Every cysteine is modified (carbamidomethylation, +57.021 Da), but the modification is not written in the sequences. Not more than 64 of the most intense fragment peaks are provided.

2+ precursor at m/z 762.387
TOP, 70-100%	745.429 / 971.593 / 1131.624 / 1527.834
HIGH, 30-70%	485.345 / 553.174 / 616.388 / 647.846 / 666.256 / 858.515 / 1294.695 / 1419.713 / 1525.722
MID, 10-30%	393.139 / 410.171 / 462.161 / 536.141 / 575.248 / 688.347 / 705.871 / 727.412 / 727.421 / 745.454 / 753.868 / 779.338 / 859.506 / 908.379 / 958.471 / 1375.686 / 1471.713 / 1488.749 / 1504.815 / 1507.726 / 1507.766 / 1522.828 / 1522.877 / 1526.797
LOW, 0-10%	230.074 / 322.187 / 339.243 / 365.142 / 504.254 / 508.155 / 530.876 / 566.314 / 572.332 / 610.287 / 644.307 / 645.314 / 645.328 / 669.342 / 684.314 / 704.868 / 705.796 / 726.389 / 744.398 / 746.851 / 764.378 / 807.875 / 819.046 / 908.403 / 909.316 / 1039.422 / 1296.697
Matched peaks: 485.35 -> y4, 616.39 -> y5 +M, 745.43 -> y6 +E, 858.52 -> y7 +I, 971.59 -> y8 +L, 1131.62 -> y9 +C, 566.31 -> y9^2, 1294.70 -> y10 +Y, 647.85 -> y10^2, 704.87 -> y11^2 +N, 230.07 -> b2 +DN, 393.14 -> b3 +Y, 553.17 -> b4 +C, 666.26 -> b5 +L, 779.34 -> b6 +I, 908.38 -> b7 +E, 1039.42 -> b8 +M, 727.42 -> y6-H2O, 536.14 -> b4-NH3, 365.14 -> a3, 753.87 -> parent-NH3^2
Call: DNYCLIEMPIKK (99%)
Modifications: only the fixed ones
Molecular formula: C67H110N16O20S2
Bonds covered: 8 of 11
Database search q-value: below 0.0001
Neutral mass: 1522.759 Da

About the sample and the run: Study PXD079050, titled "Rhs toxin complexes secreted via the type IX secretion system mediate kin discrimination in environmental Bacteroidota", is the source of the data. The biological source of the sample is Chryseobacterium nematophagum. Recorded for this sample: material: culture supernatant (secreted proteins); time: overnight culture; extract: TCA precipitation. Protein cleavage by trypsin. Recorded on timsTOF HT.